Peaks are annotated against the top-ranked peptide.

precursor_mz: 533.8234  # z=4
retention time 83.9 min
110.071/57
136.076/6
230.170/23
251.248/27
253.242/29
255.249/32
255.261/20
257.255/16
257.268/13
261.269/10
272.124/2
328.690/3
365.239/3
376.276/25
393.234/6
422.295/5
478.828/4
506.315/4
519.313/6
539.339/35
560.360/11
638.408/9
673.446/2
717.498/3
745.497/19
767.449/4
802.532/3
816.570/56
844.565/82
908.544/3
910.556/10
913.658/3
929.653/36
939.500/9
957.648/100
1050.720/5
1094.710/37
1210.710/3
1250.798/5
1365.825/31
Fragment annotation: y1 (376.276) | y2 (539.339) | y3 (638.408) | y4 (767.449) | y6 (939.500) | b3 (745.497) | b4 (844.565) | b5 (957.648) | b6 (1094.710) | b8 (1250.798) | b9 (1365.825) | a3 (717.498) | a4 (816.570) | a5 (929.653) | int(VGD) (272.124) | imm. H (110.071) | imm. Y (136.076) | tag ion (230.170)
Putative peptide: [TMT6plex]-K[TMT6plex]TGVIHVGDEVYK[TMT6plex]
Estimated probability: 0.99
Modifications: a TMT 6/10/11-plex tag on the N-terminus, a TMT 6/10/11-plex tag on K1 and a TMT 6/10/11-plex tag on K13; Molecular formula: C89[13C]12H165N20[15N]3O26; Share of listed intensity explained: 71%; Bond coverage: 10 of 12; Observed mass: 2131.264 Da; Residues whose order the peaks leave open: K1-G3

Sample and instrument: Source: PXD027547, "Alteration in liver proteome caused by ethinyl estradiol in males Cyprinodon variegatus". Material from Cyprinodon variegatus was analysed. Recorded for this sample: run type: fraction series; material: liver; sex: male; TMT mix: 5 ethinyl estradiol 100 ng/L pools and 5 solvent control (DMSO) pools; time: 7 days exposure. The digesting enzyme was trypsin. Mass spectrometer used: LTQ Orbitrap Elite.